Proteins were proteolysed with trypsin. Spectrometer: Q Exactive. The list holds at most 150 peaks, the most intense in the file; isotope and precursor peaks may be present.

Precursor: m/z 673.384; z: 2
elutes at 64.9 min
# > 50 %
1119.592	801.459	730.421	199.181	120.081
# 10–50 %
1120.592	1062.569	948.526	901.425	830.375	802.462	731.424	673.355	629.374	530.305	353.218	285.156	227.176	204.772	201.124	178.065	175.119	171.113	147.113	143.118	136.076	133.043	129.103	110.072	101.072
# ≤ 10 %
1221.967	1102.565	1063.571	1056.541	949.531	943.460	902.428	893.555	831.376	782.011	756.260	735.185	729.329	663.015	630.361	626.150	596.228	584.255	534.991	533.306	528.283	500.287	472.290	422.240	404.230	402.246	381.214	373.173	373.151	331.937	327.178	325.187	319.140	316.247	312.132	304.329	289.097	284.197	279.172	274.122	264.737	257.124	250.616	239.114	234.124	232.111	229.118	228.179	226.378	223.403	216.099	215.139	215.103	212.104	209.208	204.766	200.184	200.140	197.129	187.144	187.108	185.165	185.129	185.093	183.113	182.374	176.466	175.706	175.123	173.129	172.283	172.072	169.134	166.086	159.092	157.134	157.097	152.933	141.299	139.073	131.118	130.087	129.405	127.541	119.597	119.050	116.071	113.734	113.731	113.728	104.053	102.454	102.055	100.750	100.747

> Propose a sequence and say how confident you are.
LLGNFATVQQVR (99%)

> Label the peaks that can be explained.
175.119 → y1
402.246 → y3
530.305 → y4
629.374 → y5
730.421 → y6
801.459 → y7
948.526 → y8
1062.569 → y9
1119.592 → y10
227.176 → b2
284.197 → b3
1102.565 → y10-NH3
381.214 → b4-NH3
528.283 → b5-NH3
199.181 → a2
143.118 → internal-LG-CO
171.113 → internal-LG
172.072 → internal-GN
173.129 → internal-TV-CO
183.113 → internal-TV-H2O
201.124 → internal-TV
257.124 → internal-QQ
285.156 → internal-LGN
319.140 → internal-GNF
101.072 → Imm-Q
120.081 → Imm-F
200.184 → a2 iso1
228.179 → b2 iso1
731.424 → y6 iso1
802.462 → y7 iso1
949.531 → y8 iso1
1063.571 → y9 iso1
1120.592 → y10 iso1

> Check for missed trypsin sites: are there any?
There are none.

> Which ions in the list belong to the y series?
y1, y3, y4, y5, y6, y7, y8, y9 and y10.